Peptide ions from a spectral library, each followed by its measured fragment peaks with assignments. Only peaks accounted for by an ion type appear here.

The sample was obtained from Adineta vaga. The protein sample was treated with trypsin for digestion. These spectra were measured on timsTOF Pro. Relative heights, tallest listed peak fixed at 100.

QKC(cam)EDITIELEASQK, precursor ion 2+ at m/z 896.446
362.2034(1) y3;417.1927(2) b3;433.2410(2) y4;562.2822(2) y5;
661.2601(2) b5;675.3654(3) y6;774.3394(2) b6;804.4108(4) y7;
875.3919(1) b7;917.4989(3) y8;970.4608(1) b8-H2O;988.4779(2) b8;
1018.5439(5) y9;1117.5251(1) b9;1131.6255(2) y10;1246.6483(1) y11;
1535.7253(2) y13;1645.7754(1) b14;1663.8240(3) y14;1791.8813(100) precursor
P(correct): 99%

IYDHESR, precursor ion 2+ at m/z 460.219
249.1594(2) a2;262.1505(10) y2;313.1368(3) y5-H2O(2+);313.6279(2) y5-NH3(2+);
336.1320(2) internal-HES-H2O;354.1425(2) internal-HES;373.1853(4) y3-H2O;382.1375(6) internal-DHE;
391.1953(22) y3;395.1684(3) y6-NH3(2+);416.1573(3) internal-YDH;451.2148(2) precursor-H2O(2+);
469.1653(2) internal-DHES;510.2452(3) y4-H2O;511.2258(7) b4-H2O;528.2542(83) y4;
529.2347(2) b4;545.1964(5) internal-YDHE;626.2613(11) y5-NH3;643.2802(100) y5;
658.2858(3) b5;727.3169(2) b6-H2O;788.3184(16) y6-H2O;806.3434(91) y6;
919.4294(12) precursor
P(correct): 99%

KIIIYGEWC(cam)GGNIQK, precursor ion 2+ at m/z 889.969
327.2772(1) a3;355.2748(2) b3;440.3611(2) a4;468.3555(3) b4;
603.4231(2) a5;631.4189(5) b5;759.3396(2) y7-NH3;776.3748(3) y7;
817.4811(3) b7;962.4548(2) y8;1148.5199(2) y10;1311.5781(3) y11;
1424.6716(1) y12;1504.7699(1) b13;1537.7472(2) y13;1778.9279(100) precursor
P(correct): 99%

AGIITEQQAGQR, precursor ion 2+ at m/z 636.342
242.1507(5) b3;327.2390(5) a4;355.2356(2) b4;359.1576(1) internal-TEQ;
360.1997(8) y3;431.2372(11) y4;438.2747(2) b5-H2O;456.2831(4) b5;
459.2265(1) y8(2+);459.7280(1) y8(2+) isotope;472.2442(1) internal-ITEQ;487.2156(2) internal-TEQQ;
542.2709(2) y5-NH3;557.3304(2) a6;559.2966(17) y5;563.3085(2) y10-H2O(2+);
567.3161(3) b6-H2O;585.3279(1) b6;670.3276(5) y6-NH3;687.3547(29) y6;
713.3824(2) b7;816.3975(38) y7;917.4449(100) y8;1012.5186(5) y9-H2O;
1030.5297(36) y9;1271.6750(3) precursor
P(correct): 99%

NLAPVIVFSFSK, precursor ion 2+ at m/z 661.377
211.1081(4) b2-NH3;228.1339(6) b2;299.1713(9) b3;310.2134(3) internal-PVI;
615.3166(12) y5;643.3777(6) internal-PVIVFS;714.3846(18) y6;827.4647(22) y7;
926.5323(10) y8;1005.5806(2) y9-H2O;1023.5858(100) y9;1094.6256(18) y10
P(correct): 99%